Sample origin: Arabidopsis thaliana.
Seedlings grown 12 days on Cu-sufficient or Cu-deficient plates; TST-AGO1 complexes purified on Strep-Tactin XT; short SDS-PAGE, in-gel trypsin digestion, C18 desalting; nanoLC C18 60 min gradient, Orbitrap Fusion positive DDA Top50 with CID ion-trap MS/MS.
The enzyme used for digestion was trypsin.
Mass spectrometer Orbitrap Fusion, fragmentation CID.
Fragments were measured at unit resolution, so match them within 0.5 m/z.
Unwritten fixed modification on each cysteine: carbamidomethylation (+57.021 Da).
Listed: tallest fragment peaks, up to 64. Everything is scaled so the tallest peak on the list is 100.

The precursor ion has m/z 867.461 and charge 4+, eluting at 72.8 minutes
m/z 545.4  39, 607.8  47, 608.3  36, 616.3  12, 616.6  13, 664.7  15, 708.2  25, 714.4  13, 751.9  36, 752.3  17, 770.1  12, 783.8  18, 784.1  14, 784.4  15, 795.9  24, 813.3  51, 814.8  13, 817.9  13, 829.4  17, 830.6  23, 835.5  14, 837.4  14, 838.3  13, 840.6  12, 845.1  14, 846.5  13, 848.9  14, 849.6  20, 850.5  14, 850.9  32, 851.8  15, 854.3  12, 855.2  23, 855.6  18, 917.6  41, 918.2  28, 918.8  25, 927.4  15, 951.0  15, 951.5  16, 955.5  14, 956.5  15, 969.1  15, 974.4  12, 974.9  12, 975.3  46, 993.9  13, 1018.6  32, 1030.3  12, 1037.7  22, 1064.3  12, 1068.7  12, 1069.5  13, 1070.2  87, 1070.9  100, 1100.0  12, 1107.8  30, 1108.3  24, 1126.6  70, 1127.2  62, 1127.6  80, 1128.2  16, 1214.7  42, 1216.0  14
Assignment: EGDAIKEGQVIGYLHQLGTELPVTSDVAGEVLK with an M+1 precursor
Certainty: fair, 80%
Close rivals: another sequence or form (speculative, 20%)
Measured neutral mass: 3465.815 Da (M+1 peak)
Explained peaks:
m/z 545.4  39 (y5), 607.8  47 (?), 608.3  36 (?), 616.3  12 (?), 616.6  13 (?), 664.7  15 (?), 708.2  25 (?), 714.4  13 (?), 751.9  36 (?), 752.3  17 (?), 770.1  12 (?), 783.8  18 (?), 784.1  14 (?), 784.4  15 (?), 795.9  24 (?), 813.3  51 (?), 814.8  13 (?), 817.9  13 (?), 829.4  17 (?), 830.6  23 (y8), 835.5  14 (?), 837.4  14 (?), 838.3  13 (?), 840.6  12 (?), 845.1  14 (?), 846.5  13 (?), 848.9  14 (?), 849.6  20 (?), 850.5  14 (?), 850.9  32 (?), 851.8  15 (?), 854.3  12 (?), 855.2  23 (?), 855.6  18 (?), 917.6  41 (y9), 918.2  28 (?), 918.8  25 (?), 927.4  15 (?), 951.0  15 (?), 951.5  16 (?), 955.5  14 (?), 956.5  15 (?), 969.1  15 (?), 974.4  12 (?), 974.9  12 (?), 975.3  46 (?), 993.9  13 (?), 1018.6  32 (y10), 1030.3  12 (?), 1037.7  22 (?), 1064.3  12 (?), 1068.7  12 (?), 1069.5  13 (?), 1070.2  87 (b20++), 1070.9  100 (?), 1100.0  12 (?), 1107.8  30 (?), 1108.3  24 (?), 1126.6  70 (b21++), 1127.2  62 (?), 1127.6  80 (?), 1128.2  16 (?), 1214.7  42 (y12), 1216.0  14 (?)